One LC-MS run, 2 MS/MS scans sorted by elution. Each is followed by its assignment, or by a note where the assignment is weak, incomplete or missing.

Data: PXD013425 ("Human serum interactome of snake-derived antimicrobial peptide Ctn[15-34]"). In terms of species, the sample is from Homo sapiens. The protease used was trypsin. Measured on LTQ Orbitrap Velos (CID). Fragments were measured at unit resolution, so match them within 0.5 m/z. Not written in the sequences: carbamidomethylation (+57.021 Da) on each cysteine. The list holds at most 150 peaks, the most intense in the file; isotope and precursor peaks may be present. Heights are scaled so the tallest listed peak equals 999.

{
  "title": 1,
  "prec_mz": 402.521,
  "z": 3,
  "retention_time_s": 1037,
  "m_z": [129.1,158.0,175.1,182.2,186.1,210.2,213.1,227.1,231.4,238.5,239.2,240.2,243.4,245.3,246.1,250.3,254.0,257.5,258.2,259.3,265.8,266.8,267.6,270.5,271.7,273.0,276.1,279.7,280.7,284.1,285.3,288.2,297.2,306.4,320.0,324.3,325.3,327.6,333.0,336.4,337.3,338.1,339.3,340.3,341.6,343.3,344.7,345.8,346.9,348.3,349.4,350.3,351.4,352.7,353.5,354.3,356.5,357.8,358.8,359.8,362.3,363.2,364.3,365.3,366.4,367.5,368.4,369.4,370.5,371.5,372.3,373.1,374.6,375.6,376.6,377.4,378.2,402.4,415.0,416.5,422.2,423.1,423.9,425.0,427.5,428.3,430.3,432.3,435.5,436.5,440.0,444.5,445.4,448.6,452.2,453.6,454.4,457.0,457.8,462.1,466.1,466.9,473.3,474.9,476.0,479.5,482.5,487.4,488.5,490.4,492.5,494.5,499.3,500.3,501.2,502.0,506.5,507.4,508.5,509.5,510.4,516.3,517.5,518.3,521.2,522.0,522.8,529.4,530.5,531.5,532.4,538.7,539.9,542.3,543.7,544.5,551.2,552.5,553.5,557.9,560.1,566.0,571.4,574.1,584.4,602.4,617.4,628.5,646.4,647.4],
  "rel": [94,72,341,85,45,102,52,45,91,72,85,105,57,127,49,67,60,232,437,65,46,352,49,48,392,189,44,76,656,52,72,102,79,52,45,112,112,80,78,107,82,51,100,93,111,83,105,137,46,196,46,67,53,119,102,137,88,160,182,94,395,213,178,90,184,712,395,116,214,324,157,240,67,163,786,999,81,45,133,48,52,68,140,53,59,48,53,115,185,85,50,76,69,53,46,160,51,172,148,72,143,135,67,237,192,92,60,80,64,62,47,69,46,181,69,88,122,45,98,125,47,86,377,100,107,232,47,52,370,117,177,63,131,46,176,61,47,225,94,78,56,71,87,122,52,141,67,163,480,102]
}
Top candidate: unassigned

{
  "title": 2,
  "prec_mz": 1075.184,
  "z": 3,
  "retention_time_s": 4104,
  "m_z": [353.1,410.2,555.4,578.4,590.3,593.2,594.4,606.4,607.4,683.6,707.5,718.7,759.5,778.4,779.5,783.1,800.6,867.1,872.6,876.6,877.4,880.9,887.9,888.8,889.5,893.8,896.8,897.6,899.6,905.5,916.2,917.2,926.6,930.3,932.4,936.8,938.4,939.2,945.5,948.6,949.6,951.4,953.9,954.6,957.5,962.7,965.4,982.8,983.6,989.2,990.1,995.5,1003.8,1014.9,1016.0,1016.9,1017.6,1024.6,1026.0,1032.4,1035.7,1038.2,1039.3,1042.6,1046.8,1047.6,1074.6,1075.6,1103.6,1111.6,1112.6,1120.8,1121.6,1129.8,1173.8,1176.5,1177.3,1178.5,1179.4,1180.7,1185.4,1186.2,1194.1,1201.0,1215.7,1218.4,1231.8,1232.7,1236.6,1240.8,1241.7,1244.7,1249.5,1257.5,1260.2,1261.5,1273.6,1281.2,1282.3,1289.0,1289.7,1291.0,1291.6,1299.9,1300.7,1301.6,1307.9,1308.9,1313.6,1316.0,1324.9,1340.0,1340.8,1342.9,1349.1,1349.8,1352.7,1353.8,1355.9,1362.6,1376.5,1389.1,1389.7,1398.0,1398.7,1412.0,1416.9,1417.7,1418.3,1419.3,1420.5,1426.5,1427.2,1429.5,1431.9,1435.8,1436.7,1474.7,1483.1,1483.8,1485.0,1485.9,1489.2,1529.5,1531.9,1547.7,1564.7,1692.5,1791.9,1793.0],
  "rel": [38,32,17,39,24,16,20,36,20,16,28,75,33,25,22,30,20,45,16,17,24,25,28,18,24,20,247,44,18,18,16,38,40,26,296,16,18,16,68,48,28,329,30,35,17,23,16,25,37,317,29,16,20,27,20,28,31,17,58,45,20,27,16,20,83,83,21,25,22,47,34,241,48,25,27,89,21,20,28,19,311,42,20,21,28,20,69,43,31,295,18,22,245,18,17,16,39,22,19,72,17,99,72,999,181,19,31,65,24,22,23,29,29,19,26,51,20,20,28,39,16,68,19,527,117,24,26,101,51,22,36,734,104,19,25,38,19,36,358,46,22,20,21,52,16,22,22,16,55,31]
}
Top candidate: no peptide assigned